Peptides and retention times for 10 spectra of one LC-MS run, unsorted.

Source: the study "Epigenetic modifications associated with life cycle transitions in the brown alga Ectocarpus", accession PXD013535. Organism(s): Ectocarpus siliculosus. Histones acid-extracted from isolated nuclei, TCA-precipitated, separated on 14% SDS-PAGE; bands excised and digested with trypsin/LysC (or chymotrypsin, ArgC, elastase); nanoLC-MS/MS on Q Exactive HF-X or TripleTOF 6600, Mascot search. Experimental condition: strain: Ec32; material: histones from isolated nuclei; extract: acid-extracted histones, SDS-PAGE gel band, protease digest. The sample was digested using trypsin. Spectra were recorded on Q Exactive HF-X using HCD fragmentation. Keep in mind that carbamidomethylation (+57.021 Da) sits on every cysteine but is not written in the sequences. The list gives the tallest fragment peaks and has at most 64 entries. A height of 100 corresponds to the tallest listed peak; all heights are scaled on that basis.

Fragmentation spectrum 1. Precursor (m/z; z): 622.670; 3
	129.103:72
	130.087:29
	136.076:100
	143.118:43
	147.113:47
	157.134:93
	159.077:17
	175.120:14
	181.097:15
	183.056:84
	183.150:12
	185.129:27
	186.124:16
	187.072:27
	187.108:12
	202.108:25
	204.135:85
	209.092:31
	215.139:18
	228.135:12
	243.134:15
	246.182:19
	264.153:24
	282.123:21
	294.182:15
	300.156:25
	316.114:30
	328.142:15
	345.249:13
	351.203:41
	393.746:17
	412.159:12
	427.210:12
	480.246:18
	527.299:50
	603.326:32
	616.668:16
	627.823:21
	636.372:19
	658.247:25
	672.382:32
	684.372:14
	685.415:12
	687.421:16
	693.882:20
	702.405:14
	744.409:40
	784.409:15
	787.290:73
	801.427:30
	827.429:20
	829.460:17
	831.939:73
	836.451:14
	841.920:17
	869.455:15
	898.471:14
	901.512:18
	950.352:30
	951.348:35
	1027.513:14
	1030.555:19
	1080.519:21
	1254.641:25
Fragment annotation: 129.103: y1-H2O+ | 130.087: y1-NH3+ | 147.113: y1+ | 181.097: a2+ | 186.124: y2-H2O+ | 187.108: y2-NH3+ | 204.135: y2+ | 209.092: b2+ | 393.746: y7++ | 480.246: b5+ | 616.668: precursor-H2O+++ | 636.372: y11++ | 687.421: y6+ | 693.882: y12++ | 744.409: y13++ | 829.460: y15++ | 831.939: b15++ | 836.451: b8+ | 901.512: y8+ | 1030.555: y9+ | 1080.519: b10+
ID: (pyro)-QPGLTDKIEDVLRVDGK (0.99)
RT: 76.4 min

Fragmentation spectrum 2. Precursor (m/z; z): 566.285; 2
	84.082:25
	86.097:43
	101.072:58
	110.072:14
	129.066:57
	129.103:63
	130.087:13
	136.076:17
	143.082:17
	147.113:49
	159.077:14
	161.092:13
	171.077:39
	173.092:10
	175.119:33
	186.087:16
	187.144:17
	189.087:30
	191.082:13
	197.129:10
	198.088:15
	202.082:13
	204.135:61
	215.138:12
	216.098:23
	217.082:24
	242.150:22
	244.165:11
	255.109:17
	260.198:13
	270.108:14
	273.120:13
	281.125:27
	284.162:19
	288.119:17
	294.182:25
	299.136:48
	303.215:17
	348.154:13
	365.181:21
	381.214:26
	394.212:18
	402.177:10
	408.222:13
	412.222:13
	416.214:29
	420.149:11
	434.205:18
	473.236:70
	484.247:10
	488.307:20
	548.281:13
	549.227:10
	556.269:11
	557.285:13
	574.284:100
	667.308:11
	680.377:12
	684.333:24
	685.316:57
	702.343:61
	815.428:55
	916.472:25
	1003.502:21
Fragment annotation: 84.082: Imm-K-NH3 | 86.097: Imm-L/I | 101.072: a2+ | 129.066: b2+ | 129.103: y1-H2O+ | 130.087: y1-NH3+ | 147.113: y1+ | 159.077: internal AS | 161.092: internal ST-CO | 171.077: internal ST-H2O | 187.144: internal TL-CO | 189.087: internal ST | 197.129: internal TL-H2O | 198.088: b3-H2O+ | 204.135: y2+ | 215.138: internal TL | 216.098: b3+ | 242.150: internal LQ | 270.108: internal GPD | 299.136: b4-H2O+ | 408.222: y8++ | 412.222: b5-H2O+ | 416.214: y4+ | 473.236: y5+ | 556.269: y6-H2O+ | 557.285: precursor-H2O++ | 574.284: y6+ | 684.333: y7-H2O+ | 685.316: y7-NH3+ | 702.343: y7+ | 815.428: y8+ | 916.472: y9+ | 1003.502: y10+
ID: GASTLQTGPDGK (0.99)
RT: 24.2 min

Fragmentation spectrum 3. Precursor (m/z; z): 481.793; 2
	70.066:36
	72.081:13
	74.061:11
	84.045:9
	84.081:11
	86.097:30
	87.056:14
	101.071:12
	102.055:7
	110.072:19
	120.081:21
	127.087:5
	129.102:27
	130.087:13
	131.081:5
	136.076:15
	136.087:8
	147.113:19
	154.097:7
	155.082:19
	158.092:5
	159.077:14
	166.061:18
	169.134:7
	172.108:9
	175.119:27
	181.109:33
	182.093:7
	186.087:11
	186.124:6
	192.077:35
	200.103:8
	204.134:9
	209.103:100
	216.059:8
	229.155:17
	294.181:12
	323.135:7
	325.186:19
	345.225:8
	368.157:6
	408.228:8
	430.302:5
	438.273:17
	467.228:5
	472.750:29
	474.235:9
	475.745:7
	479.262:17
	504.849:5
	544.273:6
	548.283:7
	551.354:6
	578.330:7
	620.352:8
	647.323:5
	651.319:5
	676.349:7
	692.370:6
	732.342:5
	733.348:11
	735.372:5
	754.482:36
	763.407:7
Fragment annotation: 70.066: Imm-P | 72.081: Imm-V | 84.045: Imm-Q-NH3 | 84.081: Imm-K-NH3 | 86.097: Imm-L/I | 101.071: Imm-Q | 110.072: Imm-H | 129.102: y1-H2O+ | 130.087: y1-NH3+ | 147.113: y1+ | 181.109: a2+ | 186.124: y2-H2O+ | 204.134: y2+ | 209.103: b2+ | 325.186: internal PVQ | 430.302: y4+ | 438.273: internal PVQL | 551.354: internal PVQLL | 754.482: y7+
ID: AHPVQLLGK (0.98)
Another precursor seems to contribute: QAANVANFK [z=2] - 200.103: b2+ | 294.181: y2+ | 479.262: y4+ | 578.330: y5+ | 692.370: y6+ | 763.407: y7+
RT: 29.1 min

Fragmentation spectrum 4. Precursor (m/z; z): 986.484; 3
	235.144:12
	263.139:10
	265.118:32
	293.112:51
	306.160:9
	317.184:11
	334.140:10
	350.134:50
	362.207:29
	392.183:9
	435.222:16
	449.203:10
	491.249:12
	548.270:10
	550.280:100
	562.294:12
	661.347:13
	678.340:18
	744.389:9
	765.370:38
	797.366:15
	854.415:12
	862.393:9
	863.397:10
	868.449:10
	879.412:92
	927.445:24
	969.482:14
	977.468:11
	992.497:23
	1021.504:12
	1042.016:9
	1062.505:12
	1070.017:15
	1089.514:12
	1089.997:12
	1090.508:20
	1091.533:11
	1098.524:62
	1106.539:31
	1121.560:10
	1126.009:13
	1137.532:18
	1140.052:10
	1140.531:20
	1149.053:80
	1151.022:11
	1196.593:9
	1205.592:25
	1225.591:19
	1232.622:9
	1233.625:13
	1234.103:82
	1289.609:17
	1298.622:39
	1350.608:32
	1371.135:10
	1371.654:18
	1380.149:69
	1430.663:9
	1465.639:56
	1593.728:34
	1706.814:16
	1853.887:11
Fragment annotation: 235.144: internal VY-CO | 263.139: internal VY | 265.118: internal YE-CO | 293.112: internal YE | 306.160: y2+ | 350.134: internal YEG | 362.207: b3+ | 392.183: internal VYE | 449.203: internal VYEG | 491.249: b4+ | 548.270: b5+ | 550.280: y4+ | 661.347: b6+ | 678.340: y5+ | 744.389: b7-H2O+ | 765.370: y6+ | 797.366: y13++ | 862.393: y7-NH3+ | 879.412: y7+ | 927.445: y15++ | 992.497: y8+ | 1070.017: y18++ | 1089.514: y9-NH3+ | 1089.997: y19-NH3++ | 1098.524: y19++ | 1106.539: y9+ | 1140.052: y20-H2O++ | 1140.531: y20-NH3++ | 1149.053: y20++ | 1196.593: y21-H2O++ | 1205.592: y21++ | 1225.591: y22-NH3++ | 1233.625: b12-H2O+ | 1234.103: y22++ | 1289.609: y23-H2O++ | 1298.622: y23++ | 1350.608: y11+ | 1371.135: y24-H2O++ | 1380.149: y24++ | 1465.639: y12+ | 1593.728: y13+ | 1706.814: y14+ | 1853.887: y15+
ID: VVYEGLTGGLDFLKDDENINSQPFMR (0.99)
RT: 88.8 min

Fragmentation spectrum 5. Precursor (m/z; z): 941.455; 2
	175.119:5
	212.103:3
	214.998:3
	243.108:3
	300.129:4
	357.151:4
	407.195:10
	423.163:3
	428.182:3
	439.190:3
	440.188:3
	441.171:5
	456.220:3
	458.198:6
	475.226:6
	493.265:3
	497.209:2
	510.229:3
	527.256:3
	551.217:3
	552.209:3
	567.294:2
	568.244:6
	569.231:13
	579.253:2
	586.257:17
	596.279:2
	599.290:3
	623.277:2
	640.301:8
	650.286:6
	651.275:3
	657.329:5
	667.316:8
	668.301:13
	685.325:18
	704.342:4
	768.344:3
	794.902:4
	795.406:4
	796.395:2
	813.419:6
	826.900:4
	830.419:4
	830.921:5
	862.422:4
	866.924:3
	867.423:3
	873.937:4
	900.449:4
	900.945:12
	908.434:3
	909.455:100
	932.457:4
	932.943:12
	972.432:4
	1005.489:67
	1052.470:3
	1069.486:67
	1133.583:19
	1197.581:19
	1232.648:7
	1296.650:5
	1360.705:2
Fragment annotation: 175.119: y1+ | 212.103: b3-H2O+ | 243.108: internal NQ | 300.129: internal GNQ | 357.151: internal GGNQ | 440.188: b6-H2O+ | 441.171: b6-NH3+ | 458.198: b6+ | 567.294: y11-CH4SO++ | 568.244: b7-H2O+ | 569.231: b7-NH3+ | 586.257: b7+ | 599.290: y11++ | 657.329: a8+ | 667.316: b8-H2O+ | 668.301: b8-NH3+ | 685.325: b8+ | 704.342: y13-NH3++ | 768.344: y7+ | 794.902: y16-CH4SO++ | 795.406: b9-H2O+ | 796.395: b9-NH3+ | 813.419: b9+ | 826.900: y16++ | 830.419: y17-CH4SO++ | 830.921: y17-CH4SO++ 13C | 862.422: y17++ | 908.434: y9-CH4SO+ | 909.455: precursor-CH4SO++ | 932.943: precursor-NH3++ | 972.432: y9+ | 1005.489: y10-CH4SO+ | 1069.486: y10+ | 1133.583: y11-CH4SO+ | 1197.581: y11+ | 1232.648: y12-CH4SO+ | 1296.650: y12+ | 1360.705: y13-CH4SO+
ID: ASAGGNQVKPGFQM(ox)GGGFR (0.99)
RT: 35.0 min

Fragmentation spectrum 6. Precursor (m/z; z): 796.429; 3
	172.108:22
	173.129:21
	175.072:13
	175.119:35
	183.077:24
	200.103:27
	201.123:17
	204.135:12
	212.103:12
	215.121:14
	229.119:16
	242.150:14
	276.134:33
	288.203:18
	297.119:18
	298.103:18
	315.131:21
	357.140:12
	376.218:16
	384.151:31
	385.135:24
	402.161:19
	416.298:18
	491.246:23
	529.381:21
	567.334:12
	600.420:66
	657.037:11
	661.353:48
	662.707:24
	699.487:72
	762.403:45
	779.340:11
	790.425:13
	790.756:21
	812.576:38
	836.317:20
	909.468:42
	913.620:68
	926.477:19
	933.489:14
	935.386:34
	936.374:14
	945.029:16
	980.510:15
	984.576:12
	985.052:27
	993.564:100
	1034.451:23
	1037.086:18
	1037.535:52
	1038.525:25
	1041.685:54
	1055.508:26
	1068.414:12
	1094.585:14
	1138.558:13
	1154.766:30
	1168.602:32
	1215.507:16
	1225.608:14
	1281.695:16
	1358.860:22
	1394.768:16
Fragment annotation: 172.108: a2+ | 175.119: y1+ | 183.077: b2-NH3+ | 200.103: b2+ | 242.150: internal LQ | 288.203: y2+ | 297.119: b3-H2O+ | 298.103: b3-NH3+ | 315.131: b3+ | 357.140: internal DSPG | 384.151: b4-H2O+ | 385.135: b4-NH3+ | 402.161: b4+ | 416.298: y3+ | 529.381: y4+ | 600.420: y5+ | 699.487: y6+ | 790.425: precursor-H2O+++ | 790.756: precursor-NH3+++ | 812.576: y7+ | 913.620: y8+ | 945.029: y18++ | 985.052: y19-NH3++ | 993.564: y19++ | 1037.086: y20++ | 1041.685: y9+ | 1094.585: y21++ | 1154.766: y10+ | 1215.507: b13-H2O+ | 1358.860: y12+
ID: QADSPGSNNGTGFLQTLVALKLR (0.99)
Another precursor seems to contribute: WGDAGADYVVESTGAFTGIDTAGK [z=3] - 204.135: y2+ | 376.218: y4+ | 491.246: y5+ | 661.353: y7+ | 762.403: y8+ | 836.317: b8+ | 909.468: y9+ | 935.386: b9+ | 980.510: y10+ | 1037.535: y11+ | 1225.608: y13+
RT: 83.1 min

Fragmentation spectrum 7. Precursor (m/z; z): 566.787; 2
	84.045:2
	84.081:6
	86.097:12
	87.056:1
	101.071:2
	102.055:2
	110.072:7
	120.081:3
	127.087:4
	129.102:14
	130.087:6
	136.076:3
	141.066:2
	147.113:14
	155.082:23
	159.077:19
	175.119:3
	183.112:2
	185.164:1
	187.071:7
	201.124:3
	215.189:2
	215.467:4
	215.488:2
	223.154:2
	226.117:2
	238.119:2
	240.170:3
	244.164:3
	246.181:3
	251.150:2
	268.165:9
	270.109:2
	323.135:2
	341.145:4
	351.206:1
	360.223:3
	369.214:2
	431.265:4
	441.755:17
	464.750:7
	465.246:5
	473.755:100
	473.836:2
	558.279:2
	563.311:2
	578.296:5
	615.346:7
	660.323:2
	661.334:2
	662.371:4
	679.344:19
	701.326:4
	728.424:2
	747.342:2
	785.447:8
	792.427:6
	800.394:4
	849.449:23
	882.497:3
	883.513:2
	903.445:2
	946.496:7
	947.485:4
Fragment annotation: 84.081: Imm-K-NH3 | 86.097: Imm-L/I | 87.056: Imm-N | 127.087: internal PG-CO | 129.102: y1-H2O+ | 130.087: y1-NH3+ | 147.113: y1+ | 155.082: internal PG | 159.077: a2+ | 187.071: b2+ | 226.117: internal APG | 246.181: y2+ | 268.165: internal PGL | 323.135: b4-H2O+ | 341.145: b4+ | 360.223: y3+ | 369.214: internal PGLT | 431.265: y4+ | 441.755: y9-CH4SO++ | 464.750: y9-H2O++ | 465.246: y9-NH3++ | 473.755: y9++ | 578.296: y5+ | 615.346: y6-CH4SO+ | 661.334: y6-H2O+ | 679.344: y6+ | 785.447: y8-CH4SO+ | 792.427: y7+ | 849.449: y8+ | 946.496: y9+
ID: DAPGLTM(ox)ANVK (0.99)
RT: 37.5 min

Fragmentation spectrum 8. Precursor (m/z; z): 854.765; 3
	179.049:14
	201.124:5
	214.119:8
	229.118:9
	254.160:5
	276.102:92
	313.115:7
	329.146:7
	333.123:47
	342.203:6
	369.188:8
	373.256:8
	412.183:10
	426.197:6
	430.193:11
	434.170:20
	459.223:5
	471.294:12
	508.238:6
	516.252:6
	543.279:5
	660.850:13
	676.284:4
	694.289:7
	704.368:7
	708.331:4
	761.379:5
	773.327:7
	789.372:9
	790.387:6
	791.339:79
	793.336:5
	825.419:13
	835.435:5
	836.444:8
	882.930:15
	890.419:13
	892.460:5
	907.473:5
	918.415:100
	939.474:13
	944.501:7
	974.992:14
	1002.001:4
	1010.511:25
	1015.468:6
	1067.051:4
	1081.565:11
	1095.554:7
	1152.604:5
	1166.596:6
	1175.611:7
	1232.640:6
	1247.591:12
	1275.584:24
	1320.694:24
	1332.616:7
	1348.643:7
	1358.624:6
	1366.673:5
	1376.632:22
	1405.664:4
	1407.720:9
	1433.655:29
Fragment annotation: 214.119: b2+ | 329.146: b3+ | 373.256: y3+ | 412.183: b4-H2O+ | 430.193: b4+ | 543.279: b5+ | 660.850: y12++ | 704.368: y13++ | 825.419: y16++ | 882.930: y17++ | 939.474: y18++ | 944.501: y8+ | 974.992: y19++ | 1002.001: y20-NH3++ | 1010.511: y20++ | 1067.051: y21++ | 1081.565: y9+ | 1152.604: y10+ | 1320.694: y12+ | 1407.720: y13+
ID: VNDTIAAIDGNASPAAHEDLVDVVR (0.99)
RT: 69.1 min

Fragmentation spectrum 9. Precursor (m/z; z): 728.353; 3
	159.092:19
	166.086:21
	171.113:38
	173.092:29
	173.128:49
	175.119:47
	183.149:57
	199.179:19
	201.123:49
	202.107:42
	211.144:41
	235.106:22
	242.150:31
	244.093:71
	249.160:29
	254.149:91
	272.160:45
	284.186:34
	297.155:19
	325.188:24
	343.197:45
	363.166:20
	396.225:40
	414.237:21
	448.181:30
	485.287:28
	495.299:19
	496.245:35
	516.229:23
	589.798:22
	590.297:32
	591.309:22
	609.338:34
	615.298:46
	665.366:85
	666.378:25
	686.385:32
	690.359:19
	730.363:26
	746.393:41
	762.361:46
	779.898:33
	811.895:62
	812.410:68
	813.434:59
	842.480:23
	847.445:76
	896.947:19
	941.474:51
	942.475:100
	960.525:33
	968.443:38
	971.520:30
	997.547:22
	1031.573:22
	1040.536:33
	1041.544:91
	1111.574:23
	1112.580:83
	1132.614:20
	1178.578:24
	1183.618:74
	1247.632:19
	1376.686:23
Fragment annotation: 175.119: y1+ | 244.093: b3+ | 448.181: b5+ | 496.245: y4+ | 609.338: y5+ | 730.363: y13-CH4SO++ | 746.393: y6+ | 762.361: y13++ | 779.898: y14-CH4SO++ | 811.895: y14++ | 847.445: y7+ | 896.947: y16++ | 960.525: y8+ | 1031.573: y9+ | 1132.614: y10+ | 1247.632: y11+ | 1376.686: y12+
ID: AGDFGIVM(ox)EDTAITHLSFSR (0.99)
Another precursor seems to contribute: ATVAAVEFGNFSLK [z=2] - 173.092: b2+ | 272.160: b3+ | 343.197: b4+ | 414.237: b5+ | 665.366: y6+ | 941.474: y8+ | 1040.536: y9+ | 1111.574: y10+
RT: 74.5 min

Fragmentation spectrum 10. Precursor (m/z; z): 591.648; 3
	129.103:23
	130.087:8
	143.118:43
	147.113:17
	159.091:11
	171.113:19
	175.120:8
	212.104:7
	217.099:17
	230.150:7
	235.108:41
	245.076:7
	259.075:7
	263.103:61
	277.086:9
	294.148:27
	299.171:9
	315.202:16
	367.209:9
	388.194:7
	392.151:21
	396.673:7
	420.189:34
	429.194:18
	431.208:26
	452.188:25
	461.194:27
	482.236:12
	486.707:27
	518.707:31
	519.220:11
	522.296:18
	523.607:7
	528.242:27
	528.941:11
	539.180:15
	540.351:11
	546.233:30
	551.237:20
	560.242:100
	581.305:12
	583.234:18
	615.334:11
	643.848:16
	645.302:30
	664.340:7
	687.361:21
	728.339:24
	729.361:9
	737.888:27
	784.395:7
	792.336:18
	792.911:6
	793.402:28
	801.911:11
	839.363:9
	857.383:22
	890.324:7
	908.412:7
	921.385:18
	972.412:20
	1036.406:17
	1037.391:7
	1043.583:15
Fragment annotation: 129.103: y1-H2O+ | 130.087: y1-NH3+ | 143.118: a2+ | 147.113: y1+ | 159.091: Imm-W | 171.113: b2+ | 299.171: b3+ | 315.202: y3+ | 522.296: y11++ | 540.351: y5+ | 615.334: y12++ | 643.848: y13++ | 687.361: y14++ | 737.888: y15++ | 792.911: y16-H2O++ | 793.402: y16-NH3++ | 801.911: y16++ | 1043.583: y11+
ID: AVQTSGWGGSSSKPKPAK (0.99)
Another precursor seems to contribute: FDEM(ox)VDHM(ox)K [z=2] - 263.103: b2+ | 294.148: y2+ | 431.208: y3+ | 539.180: b4+ | 546.233: y4+ | 645.302: y5+ | 792.336: y6+ | 921.385: y7+ | 1036.406: y8+
RT: 22.8 min